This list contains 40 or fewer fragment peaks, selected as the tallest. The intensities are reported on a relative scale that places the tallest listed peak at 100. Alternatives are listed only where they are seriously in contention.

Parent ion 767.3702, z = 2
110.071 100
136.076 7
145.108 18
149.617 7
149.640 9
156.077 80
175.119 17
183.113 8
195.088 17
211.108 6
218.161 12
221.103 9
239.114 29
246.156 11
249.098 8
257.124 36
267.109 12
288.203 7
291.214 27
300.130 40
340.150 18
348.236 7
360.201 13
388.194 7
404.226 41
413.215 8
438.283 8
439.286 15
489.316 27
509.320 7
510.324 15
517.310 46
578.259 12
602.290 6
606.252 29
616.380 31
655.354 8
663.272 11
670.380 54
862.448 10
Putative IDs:
  (+144.10)-TTGIVMDSGDGVTH (0.99)
Mods: an iTRAQ 4-plex tag on the N-terminus | Formula: C60[13C]3H104N17[15N]O24S | Calculated mass: 1532.7263 Da | Cleavages seen: 8 of 13 | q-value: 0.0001 | Order taken from the database: T2-G3, M6-D7, S8-D10, G11-V12
Peak annotations:
110.07  Imm-H
145.11  whole tag
156.08  y1
218.16  a1
239.11  y2-H2O
246.16  b1
257.12  y2
404.23  b3
413.22  y4
489.32  a4
517.31  b4
616.38  b5
862.45  b7

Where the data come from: The biological source of the sample is Mus musculus. The sample: material: sperm; itraq mix: Cmtm4 knockout and wild type. The digestion used trypsin. Instrument used: Q Exactive.